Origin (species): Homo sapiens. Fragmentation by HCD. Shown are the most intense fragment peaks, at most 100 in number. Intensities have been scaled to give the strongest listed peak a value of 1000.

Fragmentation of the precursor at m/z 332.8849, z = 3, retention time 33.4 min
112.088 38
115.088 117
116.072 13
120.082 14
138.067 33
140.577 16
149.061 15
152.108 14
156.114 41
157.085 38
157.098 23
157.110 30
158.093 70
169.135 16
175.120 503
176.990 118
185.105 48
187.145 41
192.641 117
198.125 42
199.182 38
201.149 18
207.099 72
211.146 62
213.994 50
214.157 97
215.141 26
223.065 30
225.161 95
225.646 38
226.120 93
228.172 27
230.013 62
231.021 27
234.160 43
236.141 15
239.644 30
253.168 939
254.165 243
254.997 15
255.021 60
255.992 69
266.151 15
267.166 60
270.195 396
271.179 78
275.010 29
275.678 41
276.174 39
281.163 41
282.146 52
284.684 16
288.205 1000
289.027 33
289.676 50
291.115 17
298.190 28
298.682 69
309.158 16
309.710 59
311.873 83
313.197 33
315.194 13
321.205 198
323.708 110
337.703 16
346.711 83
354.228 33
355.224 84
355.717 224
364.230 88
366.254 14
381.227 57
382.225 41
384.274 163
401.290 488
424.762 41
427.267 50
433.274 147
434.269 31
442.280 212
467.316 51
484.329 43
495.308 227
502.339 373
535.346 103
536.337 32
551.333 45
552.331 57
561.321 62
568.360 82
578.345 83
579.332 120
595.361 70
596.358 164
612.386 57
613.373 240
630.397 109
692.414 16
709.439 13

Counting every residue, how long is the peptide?
8 residues in total.

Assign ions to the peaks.
- y(1), 175.120
- y(2), 288.205
- y(3), 401.290
- y(3)(2+), 201.149
- y(4), 502.339
- y(5), 630.397
- y(6)(2+), 364.230
- y(7)(2+), 442.280
- b(2), 270.195
- b(4), 495.308
- b(5), 596.358
- b(5)(2+), 298.682
- b(6), 709.439
- b(6)(2+), 355.224
- y(1)-H2O, 157.110
- y(1)-NH3, 158.093
- y(2)-NH3, 271.179
- y(4)-H2O, 484.329
- y(5)-H2O, 612.386
- y(5)-NH3, 613.373
- y(6)-NH3(2+), 355.717
- y(7)-H2O(2+), 433.274
- b(2)-NH3, 253.168
- b(4)-NH3(2+), 239.644
- b(5)-H2O, 578.345
- b(5)-NH3, 579.332
- b(5)-H2O(2+), 289.676
- b(6)-NH3, 692.414
- b(6)-NH3(2+), 346.711
- a(4), 467.316
- a(5), 568.360
- int TL-CO, 187.145
- int PQ-CO, 198.125
- int TL, 215.141
- int PQ, 226.120
- int RP, 254.165
- int RPQ, 382.225
- Imm-R-NH3, 112.088

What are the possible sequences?
LRPQTLLR
Confidence: very strong, 99%
Other candidates: none

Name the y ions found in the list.
y1, y2, y3, y4, y5, y6 and y7.

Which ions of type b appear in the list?
b2, b4, b5 and b6.

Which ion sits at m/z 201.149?
The peak at m/z 201.149 is y(3)(2+): the last 3 residues (LLR), charge 2+.